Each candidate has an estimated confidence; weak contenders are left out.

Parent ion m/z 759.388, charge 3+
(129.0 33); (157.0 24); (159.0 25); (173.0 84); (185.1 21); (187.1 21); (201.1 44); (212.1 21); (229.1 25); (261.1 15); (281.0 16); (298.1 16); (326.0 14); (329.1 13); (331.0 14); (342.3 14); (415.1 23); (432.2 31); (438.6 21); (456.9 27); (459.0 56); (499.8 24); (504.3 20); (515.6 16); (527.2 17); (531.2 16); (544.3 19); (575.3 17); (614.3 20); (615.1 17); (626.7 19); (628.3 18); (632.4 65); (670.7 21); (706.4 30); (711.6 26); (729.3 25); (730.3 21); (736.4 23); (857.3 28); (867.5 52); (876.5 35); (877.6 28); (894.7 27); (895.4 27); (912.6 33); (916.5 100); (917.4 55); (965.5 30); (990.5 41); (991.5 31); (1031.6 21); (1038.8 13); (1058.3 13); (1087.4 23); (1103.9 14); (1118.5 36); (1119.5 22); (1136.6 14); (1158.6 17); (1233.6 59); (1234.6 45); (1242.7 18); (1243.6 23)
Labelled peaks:
187.1: y3++
504.3: y4+
575.3: y5+
706.4: y6+
916.5: y8+
459.0: y8++
1031.6: y9+
1118.5: y10+
1233.6: y11+
1038.8: y19++
201.1: b2+
329.1: b3+
531.2: b5+
632.4: b6+
1158.6: b11+
129.0: y1-H2O+
965.5: y18-H2O++
173.0: a2+
614.3: b6-H2O+ or b12-H2O++
729.3: b7+ or b14++
917.4: y8+ M+1
1119.5: y10+ M+1
1234.6: y11+ M+1
Likeliest peptide: TVKDSTPNSLDSDPLMAMLLK (very strong, 99%)
Mods: none; Molecular formula: C97H166N24O34S2; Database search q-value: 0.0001; Neutral mass: 2275.142 Da

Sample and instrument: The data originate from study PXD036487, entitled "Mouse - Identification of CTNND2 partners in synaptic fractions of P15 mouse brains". The specimen is from Mus musculus. Conditions of this sample: strain: Swiss; material: brain synaptic membrane fraction; time: postnatal day 15. Digestion: trypsin. For these measurements the instrument was Orbitrap Fusion and fragmentation was done by HCD. Fragment masses are of low resolution, good to about 0.5 m/z.